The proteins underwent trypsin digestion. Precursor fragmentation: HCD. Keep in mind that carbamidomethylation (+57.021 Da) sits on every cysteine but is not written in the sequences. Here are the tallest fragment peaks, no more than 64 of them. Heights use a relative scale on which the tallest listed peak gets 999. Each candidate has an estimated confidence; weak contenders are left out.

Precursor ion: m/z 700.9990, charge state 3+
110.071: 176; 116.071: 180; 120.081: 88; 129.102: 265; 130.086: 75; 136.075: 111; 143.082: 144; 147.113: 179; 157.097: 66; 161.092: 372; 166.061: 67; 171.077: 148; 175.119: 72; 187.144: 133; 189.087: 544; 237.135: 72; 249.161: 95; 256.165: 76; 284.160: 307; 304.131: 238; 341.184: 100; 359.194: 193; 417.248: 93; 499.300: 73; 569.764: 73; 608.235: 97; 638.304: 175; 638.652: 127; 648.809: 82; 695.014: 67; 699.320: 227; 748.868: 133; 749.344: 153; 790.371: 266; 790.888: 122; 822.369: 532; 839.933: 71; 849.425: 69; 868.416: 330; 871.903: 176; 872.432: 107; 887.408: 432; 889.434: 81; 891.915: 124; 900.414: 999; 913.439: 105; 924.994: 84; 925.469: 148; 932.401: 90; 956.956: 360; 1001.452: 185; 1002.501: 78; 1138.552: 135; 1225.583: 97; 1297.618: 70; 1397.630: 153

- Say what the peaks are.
  y1 = 147.113 | y4 = 417.248 | y8 = 887.408 | y9 = 1001.452 | y10++ = 569.764 | y13 = 1397.630 | y13++ = 699.320 | y15++ = 822.369 | y16++ = 871.903 | y17++ = 900.414 | y18++ = 956.956 | y18+++ = 638.304 | b2 = 189.087 | b4 = 359.194 | y1-H2O = 129.102 | y1-NH3 = 130.086 | y15-CH4SO++ = 790.371 | y17-CH4SO++ = 868.416 | b2-H2O = 171.077 | b3-H2O = 284.160 | b4-H2O = 341.184 | a2 = 161.092 | GV internal = 157.097 | GVM[Oxidation] internal = 304.131 | Imm-H = 110.071

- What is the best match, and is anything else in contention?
  STIGVM[Oxidation]VTASHNPEEDNGVK
How sure: secure, 99%